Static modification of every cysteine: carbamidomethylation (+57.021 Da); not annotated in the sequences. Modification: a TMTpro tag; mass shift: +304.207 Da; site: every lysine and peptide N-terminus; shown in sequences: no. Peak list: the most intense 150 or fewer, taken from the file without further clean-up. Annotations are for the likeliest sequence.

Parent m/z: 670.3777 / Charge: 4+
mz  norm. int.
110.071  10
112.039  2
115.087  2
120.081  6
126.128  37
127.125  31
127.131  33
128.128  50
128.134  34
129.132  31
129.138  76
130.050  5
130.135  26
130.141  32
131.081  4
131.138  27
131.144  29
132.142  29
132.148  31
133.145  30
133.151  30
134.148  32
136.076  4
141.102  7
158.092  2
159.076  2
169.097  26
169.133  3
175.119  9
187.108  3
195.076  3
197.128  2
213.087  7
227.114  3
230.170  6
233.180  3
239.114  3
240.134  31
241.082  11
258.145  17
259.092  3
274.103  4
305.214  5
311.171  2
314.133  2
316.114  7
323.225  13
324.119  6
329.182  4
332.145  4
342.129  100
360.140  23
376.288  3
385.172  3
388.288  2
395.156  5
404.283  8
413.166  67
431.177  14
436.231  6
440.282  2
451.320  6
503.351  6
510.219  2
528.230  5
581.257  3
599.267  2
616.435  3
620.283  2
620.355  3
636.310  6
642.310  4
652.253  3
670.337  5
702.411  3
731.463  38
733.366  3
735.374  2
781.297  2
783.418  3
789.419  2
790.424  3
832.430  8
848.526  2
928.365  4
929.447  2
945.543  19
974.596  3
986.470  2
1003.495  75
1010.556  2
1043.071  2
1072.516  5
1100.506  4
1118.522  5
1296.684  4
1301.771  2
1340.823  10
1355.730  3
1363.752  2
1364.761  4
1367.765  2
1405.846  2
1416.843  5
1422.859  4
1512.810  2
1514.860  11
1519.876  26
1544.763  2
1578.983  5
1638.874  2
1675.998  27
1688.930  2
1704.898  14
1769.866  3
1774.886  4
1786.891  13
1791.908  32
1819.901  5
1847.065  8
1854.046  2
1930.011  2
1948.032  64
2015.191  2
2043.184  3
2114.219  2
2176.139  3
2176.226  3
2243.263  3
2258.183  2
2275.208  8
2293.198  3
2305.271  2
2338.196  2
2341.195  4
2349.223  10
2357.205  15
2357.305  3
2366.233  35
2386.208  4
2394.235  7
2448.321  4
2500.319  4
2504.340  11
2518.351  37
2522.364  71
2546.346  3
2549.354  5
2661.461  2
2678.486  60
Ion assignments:
- 120.08: immonium F
- 126.13: reporter
- 127.13: reporter
- 127.13: reporter
- 128.13: reporter
- 128.13: reporter
- 129.13: reporter
- 129.14: reporter
- 130.14: reporter
- 130.14: reporter
- 131.14: reporter
- 131.14: reporter
- 132.14: reporter
- 132.15: reporter
- 133.15: reporter
- 133.15: reporter
- 134.15: reporter
- 158.09: y1-NH3
- 175.12: y1
- 305.21: intact tag
- 311.17: internal NPV
- 376.29: a1
- 404.28: b1
- 436.23: y3
- 503.35: b2
- 616.44: b3
- 636.31: y5
- 702.41: internal PGKN[Deamidated]
- 731.46: b4
- 735.37: y6
- 832.43: y7
- 929.45: y8-NH3
- 974.60: b6
- 986.47: y9-NH3
- 1003.50: y9
- 1100.51: y10-H2O
- 1118.52: y10
- 1676.00: b10
- 1704.90: y13
- 1847.07: b12
- 1930.01: y15-H2O
- 1948.03: y15
- 2015.19: a14
- 2043.18: b14
- 2114.22: b15
- 2176.14: y17
- 2243.26: b16
- 2258.18: y18-NH3
- 2275.21: y18
- 2357.31: b17
- 2678.49: precursor
Peptide call: VVLDSRPGKN[Deamidated]GNPVAENFR, 99%
Molecular formula: C105[13C]14H194N30[15N]4O35
Precursor error: +0.7 ppm
Intensity explained: 53%
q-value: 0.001
Neutral mass: 2677.482 Da

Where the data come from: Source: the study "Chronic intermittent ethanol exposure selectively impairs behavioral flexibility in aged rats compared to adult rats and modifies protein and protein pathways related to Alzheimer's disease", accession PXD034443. The sample was taken from Rattus norvegicus. Conditions of this sample: material: hippocampus; time: young adult (8 weeks old at start); tmt mix: ethanol gavage and water gavage rats; fraction: 7. The proteins had been digested by trypsin. Which instrument? Q Exactive HF.